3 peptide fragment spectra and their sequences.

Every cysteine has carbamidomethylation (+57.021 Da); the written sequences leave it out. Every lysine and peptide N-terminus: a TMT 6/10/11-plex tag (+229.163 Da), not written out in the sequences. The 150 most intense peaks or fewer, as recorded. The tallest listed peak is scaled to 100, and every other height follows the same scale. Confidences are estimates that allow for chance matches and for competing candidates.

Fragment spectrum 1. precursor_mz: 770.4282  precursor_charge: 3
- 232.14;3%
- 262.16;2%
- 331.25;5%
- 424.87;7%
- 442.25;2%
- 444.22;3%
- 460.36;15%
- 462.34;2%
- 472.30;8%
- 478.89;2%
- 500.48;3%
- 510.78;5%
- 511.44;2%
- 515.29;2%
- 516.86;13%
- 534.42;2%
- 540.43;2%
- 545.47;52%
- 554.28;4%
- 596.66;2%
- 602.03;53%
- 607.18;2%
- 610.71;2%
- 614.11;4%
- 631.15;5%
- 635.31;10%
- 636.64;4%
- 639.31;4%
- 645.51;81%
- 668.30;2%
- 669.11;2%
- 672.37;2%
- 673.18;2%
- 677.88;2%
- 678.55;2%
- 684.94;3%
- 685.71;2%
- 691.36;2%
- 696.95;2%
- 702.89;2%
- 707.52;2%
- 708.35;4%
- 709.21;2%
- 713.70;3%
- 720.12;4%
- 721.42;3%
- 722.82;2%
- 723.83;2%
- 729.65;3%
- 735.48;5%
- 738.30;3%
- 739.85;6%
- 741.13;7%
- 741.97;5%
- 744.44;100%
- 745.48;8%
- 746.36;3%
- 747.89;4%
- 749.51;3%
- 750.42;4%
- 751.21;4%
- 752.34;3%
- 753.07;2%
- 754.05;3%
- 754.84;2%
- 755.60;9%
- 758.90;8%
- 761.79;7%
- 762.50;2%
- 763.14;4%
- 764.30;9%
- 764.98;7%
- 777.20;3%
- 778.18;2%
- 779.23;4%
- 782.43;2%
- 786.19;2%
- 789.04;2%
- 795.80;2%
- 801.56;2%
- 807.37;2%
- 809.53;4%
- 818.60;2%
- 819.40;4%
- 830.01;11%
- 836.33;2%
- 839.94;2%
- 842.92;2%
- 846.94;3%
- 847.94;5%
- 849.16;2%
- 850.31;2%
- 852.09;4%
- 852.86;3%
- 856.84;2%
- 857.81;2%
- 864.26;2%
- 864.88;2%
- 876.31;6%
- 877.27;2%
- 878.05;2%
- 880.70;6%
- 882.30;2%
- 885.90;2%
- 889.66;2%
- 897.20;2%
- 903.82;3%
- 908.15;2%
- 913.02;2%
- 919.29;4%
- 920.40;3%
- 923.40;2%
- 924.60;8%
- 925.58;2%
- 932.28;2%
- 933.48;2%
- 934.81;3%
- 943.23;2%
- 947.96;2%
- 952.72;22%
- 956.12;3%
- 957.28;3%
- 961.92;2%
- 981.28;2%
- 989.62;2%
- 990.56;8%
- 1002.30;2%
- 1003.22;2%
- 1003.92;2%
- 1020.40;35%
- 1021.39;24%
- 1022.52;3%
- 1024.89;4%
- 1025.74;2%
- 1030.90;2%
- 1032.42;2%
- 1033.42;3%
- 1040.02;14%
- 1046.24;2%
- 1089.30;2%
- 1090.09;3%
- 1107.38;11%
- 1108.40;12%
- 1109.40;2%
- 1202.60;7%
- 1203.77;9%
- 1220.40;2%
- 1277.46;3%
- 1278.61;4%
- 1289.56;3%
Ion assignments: 232.14 is y2, 708.35 is y6, 836.33 is y7, 1020.40 is y9, 1107.38 is y10, 460.36 is b7++, 516.86 is b8++, 1202.60 is b10, 602.03 is b10++, 1289.56 is b11, 645.51 is b11++, 1040.02 is b18++, 545.47 is b9++ or y10-H2O++, 924.60 is b16-H2O++ or y18-H2O++, 764.30 is precursor-H2O+++, 709.21 is y6 iso1, 1021.39 is y9 iso1
Plausible peptides:
* DVAVYAALGLSPSQTYIVGR [confident, 99%]

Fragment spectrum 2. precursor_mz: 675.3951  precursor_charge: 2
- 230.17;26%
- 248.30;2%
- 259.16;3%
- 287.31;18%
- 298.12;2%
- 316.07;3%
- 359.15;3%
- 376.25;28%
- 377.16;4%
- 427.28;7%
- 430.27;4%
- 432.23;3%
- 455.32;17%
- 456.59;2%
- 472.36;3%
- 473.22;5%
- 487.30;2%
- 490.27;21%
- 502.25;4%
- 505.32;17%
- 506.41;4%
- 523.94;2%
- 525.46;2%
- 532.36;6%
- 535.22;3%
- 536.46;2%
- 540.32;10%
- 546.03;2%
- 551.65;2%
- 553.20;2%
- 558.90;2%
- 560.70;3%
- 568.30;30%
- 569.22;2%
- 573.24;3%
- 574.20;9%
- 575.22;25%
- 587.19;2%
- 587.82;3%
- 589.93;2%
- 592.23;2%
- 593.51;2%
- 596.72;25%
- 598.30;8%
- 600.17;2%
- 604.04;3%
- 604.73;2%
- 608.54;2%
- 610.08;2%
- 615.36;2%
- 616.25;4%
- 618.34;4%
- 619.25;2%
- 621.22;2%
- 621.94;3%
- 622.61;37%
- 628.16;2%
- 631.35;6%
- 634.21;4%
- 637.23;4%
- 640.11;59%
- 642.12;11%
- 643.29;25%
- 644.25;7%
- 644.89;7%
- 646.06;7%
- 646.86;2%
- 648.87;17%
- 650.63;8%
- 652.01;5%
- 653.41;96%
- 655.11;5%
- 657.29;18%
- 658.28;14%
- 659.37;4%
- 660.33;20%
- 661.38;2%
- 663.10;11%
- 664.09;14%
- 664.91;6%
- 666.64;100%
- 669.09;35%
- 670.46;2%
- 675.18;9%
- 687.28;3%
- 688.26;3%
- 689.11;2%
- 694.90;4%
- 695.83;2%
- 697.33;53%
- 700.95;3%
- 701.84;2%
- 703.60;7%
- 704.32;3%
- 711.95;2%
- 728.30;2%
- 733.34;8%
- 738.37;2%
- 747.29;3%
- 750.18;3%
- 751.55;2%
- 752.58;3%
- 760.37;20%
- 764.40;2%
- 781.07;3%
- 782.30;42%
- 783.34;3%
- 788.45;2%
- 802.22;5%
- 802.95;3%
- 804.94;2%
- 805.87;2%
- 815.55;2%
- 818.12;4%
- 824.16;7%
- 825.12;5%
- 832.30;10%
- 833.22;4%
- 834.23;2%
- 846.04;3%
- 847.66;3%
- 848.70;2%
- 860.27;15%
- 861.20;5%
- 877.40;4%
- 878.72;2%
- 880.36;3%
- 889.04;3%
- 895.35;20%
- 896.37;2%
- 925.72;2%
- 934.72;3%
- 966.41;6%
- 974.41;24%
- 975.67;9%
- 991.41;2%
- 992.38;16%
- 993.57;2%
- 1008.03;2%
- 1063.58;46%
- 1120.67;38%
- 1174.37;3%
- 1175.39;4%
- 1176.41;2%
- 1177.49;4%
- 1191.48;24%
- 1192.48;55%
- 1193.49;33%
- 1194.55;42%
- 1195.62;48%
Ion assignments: 376.25 is y1, 490.27 is y2, 653.41 is y3, 782.30 is y4, 895.35 is y5, 966.41 is y6, 1063.58 is y7, 287.31 is b1, 455.32 is b3, 568.30 is b4, 697.33 is b5, 860.27 is b6, 974.41 is b7, 359.15 is y1-NH3, 473.22 is y2-NH3, 764.40 is y4-H2O, 877.40 is y5-H2O, 259.16 is a1, 427.28 is a3, 540.32 is a4, 666.64 is precursor-H2O++, 377.16 is y1 iso1, 569.22 is b4 iso1, 783.34 is y4 iso1, 861.20 is b6 iso1, 896.37 is y5 iso1
Plausible peptides:
* GPALEYNK [confident, 99%]

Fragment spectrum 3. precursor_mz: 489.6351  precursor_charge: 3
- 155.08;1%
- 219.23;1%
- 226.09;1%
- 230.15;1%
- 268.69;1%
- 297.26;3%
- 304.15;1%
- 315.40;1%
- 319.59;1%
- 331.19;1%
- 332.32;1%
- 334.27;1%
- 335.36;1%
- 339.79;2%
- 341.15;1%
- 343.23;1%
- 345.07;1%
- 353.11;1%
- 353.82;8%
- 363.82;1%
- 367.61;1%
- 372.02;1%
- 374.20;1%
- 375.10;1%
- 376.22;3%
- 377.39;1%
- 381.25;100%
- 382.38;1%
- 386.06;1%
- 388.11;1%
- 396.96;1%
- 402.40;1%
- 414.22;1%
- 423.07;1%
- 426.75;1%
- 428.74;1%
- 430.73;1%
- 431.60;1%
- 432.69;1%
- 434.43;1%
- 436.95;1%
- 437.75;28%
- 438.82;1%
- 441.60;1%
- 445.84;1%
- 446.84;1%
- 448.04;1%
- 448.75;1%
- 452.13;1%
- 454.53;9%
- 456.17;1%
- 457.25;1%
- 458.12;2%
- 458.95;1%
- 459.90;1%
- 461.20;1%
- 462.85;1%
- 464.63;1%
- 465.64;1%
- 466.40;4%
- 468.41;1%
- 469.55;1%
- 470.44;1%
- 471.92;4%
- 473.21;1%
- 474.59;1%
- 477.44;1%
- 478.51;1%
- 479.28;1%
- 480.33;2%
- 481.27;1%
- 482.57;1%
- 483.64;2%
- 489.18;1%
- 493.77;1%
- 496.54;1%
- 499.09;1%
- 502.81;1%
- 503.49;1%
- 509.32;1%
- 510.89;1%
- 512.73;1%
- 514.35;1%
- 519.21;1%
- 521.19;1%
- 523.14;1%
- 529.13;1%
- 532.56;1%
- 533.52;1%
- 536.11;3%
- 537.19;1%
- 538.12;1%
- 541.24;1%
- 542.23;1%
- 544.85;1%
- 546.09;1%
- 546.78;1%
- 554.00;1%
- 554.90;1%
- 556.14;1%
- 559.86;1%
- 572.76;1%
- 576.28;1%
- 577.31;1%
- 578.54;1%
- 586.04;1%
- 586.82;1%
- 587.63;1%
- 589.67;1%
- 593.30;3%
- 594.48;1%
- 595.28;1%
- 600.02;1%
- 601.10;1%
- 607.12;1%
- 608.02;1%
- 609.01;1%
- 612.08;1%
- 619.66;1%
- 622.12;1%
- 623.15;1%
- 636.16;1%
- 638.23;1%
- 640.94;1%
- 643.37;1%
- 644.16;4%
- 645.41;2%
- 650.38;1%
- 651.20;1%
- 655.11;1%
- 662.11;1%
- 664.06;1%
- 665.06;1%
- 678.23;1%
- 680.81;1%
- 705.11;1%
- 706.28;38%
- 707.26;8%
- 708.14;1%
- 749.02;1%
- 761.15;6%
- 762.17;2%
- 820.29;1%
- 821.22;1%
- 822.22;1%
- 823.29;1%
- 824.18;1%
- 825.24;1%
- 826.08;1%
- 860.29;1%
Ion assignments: 376.22 is y1, 536.11 is y2, 761.15 is y5, 381.25 is y5++, 437.75 is y6++, 593.30 is b3, 297.26 is b3++, 706.28 is b4, 353.82 is b4++, 466.40 is b7++, 483.64 is precursor-H2O+++, 377.39 is y1 iso1, 537.19 is y2 iso1, 594.48 is b3 iso1, 707.26 is b4 iso1, 762.17 is y5 iso1
Plausible peptides:
* LHLLPGACK [confident, 99%]

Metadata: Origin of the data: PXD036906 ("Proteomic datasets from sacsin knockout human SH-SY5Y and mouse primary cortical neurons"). Biological source: Mus musculus. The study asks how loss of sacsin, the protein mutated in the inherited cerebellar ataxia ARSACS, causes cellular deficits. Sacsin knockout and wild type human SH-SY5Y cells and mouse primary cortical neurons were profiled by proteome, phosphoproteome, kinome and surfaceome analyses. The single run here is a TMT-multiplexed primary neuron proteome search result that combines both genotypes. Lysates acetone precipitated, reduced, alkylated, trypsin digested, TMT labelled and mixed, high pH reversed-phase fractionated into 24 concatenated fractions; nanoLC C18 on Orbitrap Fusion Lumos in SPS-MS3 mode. Peptides were produced with trypsin as the protease. The technique used to fragment the peptides was CID. MS2 resolution: low (0.5 m/z tolerance).